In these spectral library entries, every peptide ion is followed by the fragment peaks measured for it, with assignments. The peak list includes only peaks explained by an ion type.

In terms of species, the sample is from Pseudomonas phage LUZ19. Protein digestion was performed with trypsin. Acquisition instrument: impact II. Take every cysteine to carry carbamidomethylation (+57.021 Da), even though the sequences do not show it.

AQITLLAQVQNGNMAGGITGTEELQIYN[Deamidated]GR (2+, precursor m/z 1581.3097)
175.12: 19 (y1)
232.14: 33 (y2)
313.18: 11 (b3)
347.16: 93 (y3)
396.22: 16 (b4-H2O)
414.23: 29 (b4)
509.30: 19 (b5-H2O)
510.23: 100 (y4)
527.31: 33 (b5)
623.32: 58 (y5)
640.40: 58 (b6)
693.43: 12 (b7-H2O)
711.43: 18 (b7)
751.37: 46 (y6)
839.50: 39 (b8)
938.56: 68 (b9)
993.48: 13 (y8)
1048.63: 11 (b10-H2O)
1066.61: 13 (b10)
1381.65: 23 (y12)
1551.75: 18 (y14)
Confidence: good

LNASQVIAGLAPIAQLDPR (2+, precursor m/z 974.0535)
175.12: 7 (y1)
228.13: 11 (b2)
272.17: 100 (y2)
273.12: 8 (NAS internal)
299.17: 10 (b3)
369.17: 5 (b4-NH3)
386.20: 13 (b4)
401.17: 8 (NASQ internal)
428.25: 5 (SQVI internal)
496.25: 6 (b5-H2O)
497.23: 5 (b5-NH3)
514.26: 12 (b5)
596.30: 8 (b6-NH3)
613.33: 16 (b6)
699.38: 5 (y6)
709.38: 5 (b7-NH3)
909.51: 27 (y8)
980.55: 15 (y9)
1093.64: 5 (y10)
1150.66: 26 (y11)
1221.69: 27 (y12)
1334.78: 22 (y13)
Confidence: firm